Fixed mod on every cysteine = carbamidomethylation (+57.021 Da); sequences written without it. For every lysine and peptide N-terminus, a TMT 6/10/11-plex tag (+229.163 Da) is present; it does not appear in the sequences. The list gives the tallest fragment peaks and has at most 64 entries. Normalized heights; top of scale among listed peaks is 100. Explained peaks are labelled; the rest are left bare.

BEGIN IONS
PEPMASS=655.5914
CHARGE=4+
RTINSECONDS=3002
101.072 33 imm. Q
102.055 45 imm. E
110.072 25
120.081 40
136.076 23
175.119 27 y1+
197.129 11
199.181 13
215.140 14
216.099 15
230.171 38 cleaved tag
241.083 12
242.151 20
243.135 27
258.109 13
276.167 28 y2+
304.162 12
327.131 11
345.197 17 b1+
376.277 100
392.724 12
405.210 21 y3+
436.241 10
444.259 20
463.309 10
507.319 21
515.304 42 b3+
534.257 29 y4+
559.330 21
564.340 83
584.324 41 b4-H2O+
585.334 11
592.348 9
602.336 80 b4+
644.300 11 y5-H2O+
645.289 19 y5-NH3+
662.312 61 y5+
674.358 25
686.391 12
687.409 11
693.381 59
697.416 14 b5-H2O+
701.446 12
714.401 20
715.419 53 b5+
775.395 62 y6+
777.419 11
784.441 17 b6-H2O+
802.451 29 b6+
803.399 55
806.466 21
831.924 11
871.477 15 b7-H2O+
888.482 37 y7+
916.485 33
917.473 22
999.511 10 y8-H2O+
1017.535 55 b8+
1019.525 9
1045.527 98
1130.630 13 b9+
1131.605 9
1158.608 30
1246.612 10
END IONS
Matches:
* DVASLSSQLQDTQELLQEETR - high, 99%
Modified residues: only the fixed ones
Theoretical neutral mass: 2618.3238 Da
Precursor error: +4.8 ppm
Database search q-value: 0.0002
Organism: Homo sapiens

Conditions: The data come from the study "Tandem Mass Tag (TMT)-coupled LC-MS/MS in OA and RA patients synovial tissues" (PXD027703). The material is from Homo sapiens. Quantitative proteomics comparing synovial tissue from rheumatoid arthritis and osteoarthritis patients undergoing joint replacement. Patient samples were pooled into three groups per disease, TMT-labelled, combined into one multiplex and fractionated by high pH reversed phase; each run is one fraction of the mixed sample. Sample details: run type: fraction series; material: synovial tissue; mixed groups: rheumatoid arthritis pools and osteoarthritis pools; extract: high pH reversed-phase peptide fraction. Proteins were subjected to digestion with trypsin. Spectra were recorded on Q Exactive using HCD fragmentation.